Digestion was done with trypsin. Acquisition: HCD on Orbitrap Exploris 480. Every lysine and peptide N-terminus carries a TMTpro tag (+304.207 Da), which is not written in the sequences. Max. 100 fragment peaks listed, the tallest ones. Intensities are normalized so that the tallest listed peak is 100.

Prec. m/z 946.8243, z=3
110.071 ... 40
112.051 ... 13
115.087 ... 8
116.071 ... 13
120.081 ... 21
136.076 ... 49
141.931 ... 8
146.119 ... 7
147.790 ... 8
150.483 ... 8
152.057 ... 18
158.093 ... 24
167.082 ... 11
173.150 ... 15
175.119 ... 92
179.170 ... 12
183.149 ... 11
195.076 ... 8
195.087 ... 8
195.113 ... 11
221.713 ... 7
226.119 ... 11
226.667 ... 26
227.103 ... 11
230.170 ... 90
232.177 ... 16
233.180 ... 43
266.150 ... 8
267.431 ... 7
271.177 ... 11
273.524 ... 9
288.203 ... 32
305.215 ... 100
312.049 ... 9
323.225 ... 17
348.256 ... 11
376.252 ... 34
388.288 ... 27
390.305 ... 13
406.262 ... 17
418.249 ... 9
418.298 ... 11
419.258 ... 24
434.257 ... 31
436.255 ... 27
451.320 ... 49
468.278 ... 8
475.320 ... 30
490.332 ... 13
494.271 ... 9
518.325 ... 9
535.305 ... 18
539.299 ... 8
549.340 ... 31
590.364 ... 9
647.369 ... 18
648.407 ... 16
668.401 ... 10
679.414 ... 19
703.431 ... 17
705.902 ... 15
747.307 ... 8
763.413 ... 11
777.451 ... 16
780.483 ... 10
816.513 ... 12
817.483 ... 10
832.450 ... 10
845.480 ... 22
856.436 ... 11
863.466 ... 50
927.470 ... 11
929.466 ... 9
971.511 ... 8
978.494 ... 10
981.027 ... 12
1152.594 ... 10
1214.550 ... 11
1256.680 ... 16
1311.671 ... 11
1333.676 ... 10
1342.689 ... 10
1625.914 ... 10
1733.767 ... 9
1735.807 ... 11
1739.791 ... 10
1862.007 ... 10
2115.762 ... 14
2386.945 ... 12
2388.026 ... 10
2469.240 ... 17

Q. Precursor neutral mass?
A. Evaluating 3 × (m/z − 1.00728) gives 2837.451 Da.

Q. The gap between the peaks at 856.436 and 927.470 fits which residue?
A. The residue mass of alanine (A) is 71.037, which matches the gap of 71.034.

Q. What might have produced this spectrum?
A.
#1 ETFSSAEGTVDKDTTIMELR | very strong, 99%

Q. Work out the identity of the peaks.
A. 175.12: y1; 288.20: y2; 863.47: y7; 978.49: y8; 705.90: y9^2; 763.41: y10^2; 1152.59: y18^2; 434.26: b1; 535.31: b2; 856.44: b5; 927.47: b6; 158.09: y1-NH3; 271.18: y2-NH3; 406.26: a1; 120.08: immonium F; 305.22: tag ion